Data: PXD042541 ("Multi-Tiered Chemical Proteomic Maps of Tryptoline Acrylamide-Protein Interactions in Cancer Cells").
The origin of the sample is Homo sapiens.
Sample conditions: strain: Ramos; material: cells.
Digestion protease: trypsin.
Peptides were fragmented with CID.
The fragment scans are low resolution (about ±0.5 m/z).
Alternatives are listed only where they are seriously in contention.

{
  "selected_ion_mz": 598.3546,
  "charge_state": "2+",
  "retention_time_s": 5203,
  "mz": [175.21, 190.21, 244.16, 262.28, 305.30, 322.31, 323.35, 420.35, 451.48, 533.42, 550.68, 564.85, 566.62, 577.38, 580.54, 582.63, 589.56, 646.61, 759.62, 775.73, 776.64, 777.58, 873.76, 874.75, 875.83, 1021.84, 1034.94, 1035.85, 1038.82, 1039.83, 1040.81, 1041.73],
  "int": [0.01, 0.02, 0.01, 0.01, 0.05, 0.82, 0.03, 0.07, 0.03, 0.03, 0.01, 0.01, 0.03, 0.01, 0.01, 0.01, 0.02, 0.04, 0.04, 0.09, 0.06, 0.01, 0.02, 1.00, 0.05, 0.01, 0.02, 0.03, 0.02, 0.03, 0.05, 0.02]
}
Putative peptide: (+304.21)-DLIIDFR - firm
Modifications: a TMTpro tag on the N-terminus
Calculated monoisotopic mass: 1194.6933 Da
Error: +1.1 ppm
Share of listed intensity explained: 77%
Cleavages seen: 5 of 6
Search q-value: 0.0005
Source protein: DNA replication ATP-dependent helicase/nuclease DNA2 (DNA2, P51530)
Position in protein: 593-599
Neutral mass: 1194.695 Da
Order not fixed by the main ion series: none
Peaks accounted for: 175.21 y1+, 322.31 y2+, 420.35 b1+, 646.61 b3+, 759.62 b4+, 874.75 b5+, 305.30 y2-NH3+, 875.83 b5+ iso1